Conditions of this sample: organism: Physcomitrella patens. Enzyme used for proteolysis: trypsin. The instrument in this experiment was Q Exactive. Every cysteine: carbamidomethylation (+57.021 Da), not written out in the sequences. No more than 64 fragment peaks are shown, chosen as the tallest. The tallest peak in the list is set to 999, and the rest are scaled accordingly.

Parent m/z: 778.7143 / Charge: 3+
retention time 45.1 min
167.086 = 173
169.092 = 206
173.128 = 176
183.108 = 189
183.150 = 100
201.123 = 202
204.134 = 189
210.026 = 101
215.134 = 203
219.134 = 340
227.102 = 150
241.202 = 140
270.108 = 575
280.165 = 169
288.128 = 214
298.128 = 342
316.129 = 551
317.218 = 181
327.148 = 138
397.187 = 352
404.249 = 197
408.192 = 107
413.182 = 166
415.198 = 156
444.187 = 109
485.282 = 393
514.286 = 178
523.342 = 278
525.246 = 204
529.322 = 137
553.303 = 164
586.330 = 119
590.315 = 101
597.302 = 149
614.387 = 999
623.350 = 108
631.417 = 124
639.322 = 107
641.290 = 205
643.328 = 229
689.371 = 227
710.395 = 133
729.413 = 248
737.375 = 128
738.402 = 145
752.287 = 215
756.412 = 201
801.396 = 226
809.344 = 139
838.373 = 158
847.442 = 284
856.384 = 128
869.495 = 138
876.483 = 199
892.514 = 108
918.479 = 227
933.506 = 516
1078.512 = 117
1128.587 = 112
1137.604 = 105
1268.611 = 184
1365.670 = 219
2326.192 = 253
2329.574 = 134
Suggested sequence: APEWLDGSLPGDYGFDPLSLGK
Estimated probability: 99%
Mass error: -0.2 ppm
Share of listed intensity explained: 33%
Backbone bonds with an ion: 11 of 21
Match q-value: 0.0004
Observed mass: 2333.121 Da
Stretches of unproven order: A1-L5, D6-S8, G11-Y13, P17-L18, G21-K22
Labelled peaks: y6 at 614.39, int(PGD) at 270.11, y9 at 933.51, y7 at 729.41, y13 at 1365.67, int(PEWLD) at 641.29, y8 at 876.48, y4 at 404.25, y2 at 204.13, y12 at 1268.61, y3 at 317.22, int(PEW) at 413.18, b8-H2O at 838.37, int(WLD) at 415.20, b5 at 597.30, b8 at 856.38
Further peaks fit a co-eluting peptide: ITGEILEIVAGSGVTV (2+, m/z 779.44): y2 at 219.13, b5 at 514.29, y7 at 590.32, b7 at 756.41, b8 at 869.50